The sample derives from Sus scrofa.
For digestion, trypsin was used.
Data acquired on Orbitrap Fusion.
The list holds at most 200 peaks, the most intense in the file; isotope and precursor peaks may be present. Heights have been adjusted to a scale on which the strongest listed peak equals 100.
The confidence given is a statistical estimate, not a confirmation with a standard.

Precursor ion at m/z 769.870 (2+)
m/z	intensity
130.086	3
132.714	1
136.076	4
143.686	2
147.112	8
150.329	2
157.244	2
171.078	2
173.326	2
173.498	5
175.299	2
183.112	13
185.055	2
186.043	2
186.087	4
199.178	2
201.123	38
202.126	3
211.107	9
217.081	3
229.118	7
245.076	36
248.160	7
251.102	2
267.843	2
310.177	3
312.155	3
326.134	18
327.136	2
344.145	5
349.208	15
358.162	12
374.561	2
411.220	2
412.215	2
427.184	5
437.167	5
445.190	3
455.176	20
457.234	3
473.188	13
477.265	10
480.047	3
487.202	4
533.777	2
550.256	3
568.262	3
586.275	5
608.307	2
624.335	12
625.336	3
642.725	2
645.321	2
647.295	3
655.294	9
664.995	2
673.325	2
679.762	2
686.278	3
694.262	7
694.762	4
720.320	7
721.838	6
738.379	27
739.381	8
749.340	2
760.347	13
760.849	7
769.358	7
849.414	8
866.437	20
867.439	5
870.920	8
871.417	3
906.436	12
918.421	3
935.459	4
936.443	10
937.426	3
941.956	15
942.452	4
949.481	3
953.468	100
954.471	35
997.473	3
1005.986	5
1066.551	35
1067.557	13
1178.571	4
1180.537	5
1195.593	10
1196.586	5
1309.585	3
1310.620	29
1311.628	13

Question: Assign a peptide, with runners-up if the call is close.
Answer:
* EVDELSQNFQTTK - 0.99

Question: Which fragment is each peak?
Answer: 130.086 (y1-NH3+), 147.112 (y1+), 201.123 (a2+), 202.126 (a2+ M+1), 211.107 (b2-H2O+), 217.081 (int. DE-CO), 229.118 (b2+), 245.076 (int. DE), 248.160 (y2+), 326.134 (b3-H2O+), 327.136 (b3-H2O+ M+1), 344.145 (b3+), 349.208 (y3+), 358.162 (int. DEL), 445.190 (a4+), 455.176 (b4-H2O+), 473.188 (b4+), 477.265 (y4+), 533.777 (y9++), 568.262 (b5-H2O+), 586.275 (b5+), 624.335 (y5+), 625.336 (y5+ M+1), 647.295 (y11-NH3++), 655.294 (b6-H2O+), 738.379 (y6+), 739.381 (y6+ M+1), 849.414 (y7-NH3+), 866.437 (y7+), 867.439 (y7+ M+1), 935.459 (y8-H2O+), 936.443 (y8-NH3+), 953.468 (y8+), 954.471 (y8+ M+1), 1066.551 (y9+), 1067.557 (y9+ M+1), 1178.571 (y10-NH3+), 1195.593 (y10+), 1196.586 (y10+ M+1), 1310.620 (y11+), 1311.628 (y11+ M+1)

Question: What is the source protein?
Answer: Niban 1/2/3 domain-containing protein (A0A8D0MTK6), residues 372 to 384; number of other genes with the same peptide: 8.

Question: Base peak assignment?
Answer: That peak, m/z 953.468, is y8+: the last 8 residues (SQNFQTTK), charge 1+.

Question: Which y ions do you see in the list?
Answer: y1, y2, y3, y4, y5, y6, y7, y8, y9, y10 and y11.

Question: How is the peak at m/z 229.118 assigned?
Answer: The identity of the m/z 229.118 peak is b2+: the first 2 residues (EV), charge 1+.